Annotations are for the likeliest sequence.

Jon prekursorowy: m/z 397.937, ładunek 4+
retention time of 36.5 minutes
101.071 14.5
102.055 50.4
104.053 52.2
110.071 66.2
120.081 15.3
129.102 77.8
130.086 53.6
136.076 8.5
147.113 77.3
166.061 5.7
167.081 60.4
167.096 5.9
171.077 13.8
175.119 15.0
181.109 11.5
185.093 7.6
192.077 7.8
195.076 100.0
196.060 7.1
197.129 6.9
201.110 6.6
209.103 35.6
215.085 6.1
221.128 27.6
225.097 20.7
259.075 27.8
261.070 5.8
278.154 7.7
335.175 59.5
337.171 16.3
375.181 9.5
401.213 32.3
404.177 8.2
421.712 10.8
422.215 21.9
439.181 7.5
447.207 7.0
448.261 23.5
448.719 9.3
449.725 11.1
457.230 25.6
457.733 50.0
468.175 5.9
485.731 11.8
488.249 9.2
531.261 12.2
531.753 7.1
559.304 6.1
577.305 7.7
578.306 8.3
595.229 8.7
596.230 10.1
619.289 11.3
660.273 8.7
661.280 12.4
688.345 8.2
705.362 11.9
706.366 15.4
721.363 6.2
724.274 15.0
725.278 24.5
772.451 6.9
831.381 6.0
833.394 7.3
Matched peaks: 175.119 is y(1) +R; 401.213 is y(3) +PE; 201.110 is y(3)^2+; 488.249 is y(4) +S; 619.289 is y(5) +M; 447.207 is y(7)^2+ +HH; 225.097 is b(2) +SH; 833.394 is b(8); 485.731 is b(9)^2+ +H; 102.055 is E immonium; 104.053 is M immonium; 110.071 is H immonium
Assignment: SHVDGSLHHMSPER
Est. probability: 0.99
Monoisotopic mass: 1587.7212 Da
Matched intensity: 22%
Bond coverage: 7 of 13
Order taken from the database: S1-H2, V3-L7, P12-E13
Probable second peptide in the scan: EM(ox)AHQELGMK, 3+, precursor 397.18. Ions: 147.113 is y(1); 278.154 is y(2); 335.175 is y(3); 448.261 is y(4); 577.305 is y(5); 705.362 is y(6)

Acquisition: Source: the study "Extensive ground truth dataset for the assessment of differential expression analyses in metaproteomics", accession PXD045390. The peptides come from proteins digested with trypsin. The spectra come from Orbitrap Exploris 480, and fragmentation was by HCD.